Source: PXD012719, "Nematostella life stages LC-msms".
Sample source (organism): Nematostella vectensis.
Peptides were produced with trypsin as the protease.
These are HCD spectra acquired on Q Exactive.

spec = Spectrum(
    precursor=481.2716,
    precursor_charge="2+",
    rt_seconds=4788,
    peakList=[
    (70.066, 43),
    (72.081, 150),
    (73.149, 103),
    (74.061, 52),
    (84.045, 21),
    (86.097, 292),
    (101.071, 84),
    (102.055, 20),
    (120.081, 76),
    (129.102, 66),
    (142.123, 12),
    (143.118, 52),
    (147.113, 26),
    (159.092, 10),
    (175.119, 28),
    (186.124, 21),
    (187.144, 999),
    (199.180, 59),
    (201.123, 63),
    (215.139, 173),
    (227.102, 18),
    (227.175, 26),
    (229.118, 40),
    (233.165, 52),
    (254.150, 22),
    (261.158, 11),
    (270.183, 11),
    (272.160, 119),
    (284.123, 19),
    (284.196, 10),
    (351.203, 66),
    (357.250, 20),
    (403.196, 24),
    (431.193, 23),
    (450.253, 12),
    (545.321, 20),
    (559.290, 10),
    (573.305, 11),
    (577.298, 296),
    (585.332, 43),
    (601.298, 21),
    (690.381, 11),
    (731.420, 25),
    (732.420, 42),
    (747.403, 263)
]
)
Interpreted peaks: 187.144 is a2, 577.298 is y5, 86.097 is immonium L/I, 747.403 is y7, 215.139 is b2, 272.160 is b3, 120.081 is immonium F, 129.102 is y1-H2O, 351.203 is y3, 74.061 is a1, 70.066 is immonium P, 147.113 is y1, 431.193 is internal PEGF, 254.150 is b3-H2O, 84.045 is immonium E-H2O, 102.055 is immonium E, 284.123 is internal PEG, 227.102 is internal PE, 690.381 is y6, 559.290 is y5-H2O, 284.196 is internal LGL
Candidate peptides:
* TLGLPEGFK (prob. 0.99)
PTMs: none
Molecular formula: C45H72N10O13
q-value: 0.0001
Protein: Acid phosphatase (NEMVEDRAFT_v1g239170, A7RLP2)
Position in protein: 35-43
Stretches of unproven order: T1-L2, P5-E6, G7-F8